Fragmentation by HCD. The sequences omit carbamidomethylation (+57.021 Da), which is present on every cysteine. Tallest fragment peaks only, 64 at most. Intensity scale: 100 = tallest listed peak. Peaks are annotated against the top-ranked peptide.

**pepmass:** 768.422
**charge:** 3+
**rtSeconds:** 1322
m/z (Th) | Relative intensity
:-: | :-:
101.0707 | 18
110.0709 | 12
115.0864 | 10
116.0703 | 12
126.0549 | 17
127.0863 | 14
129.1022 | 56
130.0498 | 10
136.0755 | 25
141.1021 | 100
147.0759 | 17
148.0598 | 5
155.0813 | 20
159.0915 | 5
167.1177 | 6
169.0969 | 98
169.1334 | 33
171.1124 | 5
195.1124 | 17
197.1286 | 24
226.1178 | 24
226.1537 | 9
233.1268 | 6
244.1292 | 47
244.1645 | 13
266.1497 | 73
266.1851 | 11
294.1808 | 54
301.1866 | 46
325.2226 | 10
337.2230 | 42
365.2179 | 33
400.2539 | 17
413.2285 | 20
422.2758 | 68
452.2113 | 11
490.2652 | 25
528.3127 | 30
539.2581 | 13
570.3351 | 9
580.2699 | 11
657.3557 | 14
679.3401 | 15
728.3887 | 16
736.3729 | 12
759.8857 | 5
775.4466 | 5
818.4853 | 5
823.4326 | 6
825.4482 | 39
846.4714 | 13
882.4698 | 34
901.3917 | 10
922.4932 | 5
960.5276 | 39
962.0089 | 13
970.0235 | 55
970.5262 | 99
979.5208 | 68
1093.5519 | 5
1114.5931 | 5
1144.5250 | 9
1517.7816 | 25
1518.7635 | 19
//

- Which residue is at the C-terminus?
  Lysine, symbol K.

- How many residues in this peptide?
  The peptide is 26 residues long.

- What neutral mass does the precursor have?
  Take the m/z, subtract 1.00728, multiply what remains by 3, and you get 2302.244 Da.

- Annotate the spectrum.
  - 141.1021: a2
- 970.5262: y22^2+ iso1
- 169.0969: b2
- 266.1497: b3
- 422.2758: int. PPVK
- 979.5208: y11
- 129.1022: y1-H2O
- 970.0235: y22^2+
- 294.1808: int. PPV
- 301.1866: y3
- 337.2230: a4
- 825.4482: y9
- 882.4698: y10
- 365.2179: b4
- 169.1334: int. PV-CO
- 528.3127: y6
- 490.2652: y11^2+
- 1517.7816: y18
- 197.1286: int. PV
- 226.1178: int. PGA
- 413.2285: y9^2+
- 155.0813: int. PG
- 195.1124: int. PP
- 400.2539: y4
- 728.3887: y8
- 657.3557: y7
- 127.0863: int. PG-CO
- 244.1645: y2
- 452.2113: int. PGPAE
- 325.2226: int. PVK
- 226.1537: y2-H2O
- 570.3351: b13^2+
- 823.4326: y19^2+
- 167.1177: int. PP-CO
- 1093.5519: y12
- 171.1124: int. AV

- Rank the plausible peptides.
  APPVPPVKPGAGAANPGPAEGAVGPK [0.99]

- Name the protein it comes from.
  Disintegrin and metalloproteinase domain-containing protein 8 (ADAM8, P78325), residues 780 to 805.

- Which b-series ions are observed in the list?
  b2, b3, b4 and b13.

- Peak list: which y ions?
  y2, y3, y4, y6, y7, y8, y9, y10, y11, y12, y18, y19 and y22.